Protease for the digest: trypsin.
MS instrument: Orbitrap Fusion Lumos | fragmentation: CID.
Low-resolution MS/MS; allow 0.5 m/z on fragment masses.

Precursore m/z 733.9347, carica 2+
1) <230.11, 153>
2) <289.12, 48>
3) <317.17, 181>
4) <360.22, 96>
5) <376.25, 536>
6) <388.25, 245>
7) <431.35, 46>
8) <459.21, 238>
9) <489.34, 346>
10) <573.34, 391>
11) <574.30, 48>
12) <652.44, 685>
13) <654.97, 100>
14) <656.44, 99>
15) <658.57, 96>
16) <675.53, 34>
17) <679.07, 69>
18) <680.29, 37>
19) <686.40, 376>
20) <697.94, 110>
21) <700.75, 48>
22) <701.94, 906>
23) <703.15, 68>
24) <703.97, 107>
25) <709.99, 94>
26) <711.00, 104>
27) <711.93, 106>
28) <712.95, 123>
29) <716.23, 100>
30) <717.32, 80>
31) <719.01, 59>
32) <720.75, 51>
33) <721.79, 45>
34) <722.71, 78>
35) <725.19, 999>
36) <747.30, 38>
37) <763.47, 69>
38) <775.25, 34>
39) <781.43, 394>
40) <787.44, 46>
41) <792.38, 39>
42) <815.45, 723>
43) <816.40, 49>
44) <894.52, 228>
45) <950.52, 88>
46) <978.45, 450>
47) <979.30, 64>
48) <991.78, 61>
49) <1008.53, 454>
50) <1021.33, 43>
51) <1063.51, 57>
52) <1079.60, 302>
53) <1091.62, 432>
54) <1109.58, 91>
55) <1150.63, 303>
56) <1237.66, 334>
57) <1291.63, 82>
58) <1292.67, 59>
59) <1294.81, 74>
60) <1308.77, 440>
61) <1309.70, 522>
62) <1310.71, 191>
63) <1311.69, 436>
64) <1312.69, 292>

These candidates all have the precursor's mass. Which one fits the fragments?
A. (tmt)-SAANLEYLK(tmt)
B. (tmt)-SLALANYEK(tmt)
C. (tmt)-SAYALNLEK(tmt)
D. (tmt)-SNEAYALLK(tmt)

A, namely (tmt)-SAANLEYLK(tmt). Looking at matched b and y ions, we get 16 for A, 4 for B, 7 for C and 7 for D.

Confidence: very high, 99%
Ions assigned: 289.12 -> a1, 317.17 -> b1, 360.22 -> a2, 376.25 -> y1, 388.25 -> b2, 431.35 -> a3, 459.21 -> b3, 489.34 -> y2, 573.34 -> b4, 574.30 -> b4 M+1, 652.44 -> y3, 686.40 -> b5, 725.19 -> prec-H2O++, 763.47 -> y4-H2O, 781.43 -> y4, 787.44 -> a6, 815.45 -> b6, 816.40 -> b6 M+1, 894.52 -> y5, 950.52 -> a7, 978.45 -> b7, 979.30 -> b7 M+1, 1008.53 -> y6, 1063.51 -> a8, 1079.60 -> y7, 1091.62 -> b8, 1150.63 -> y8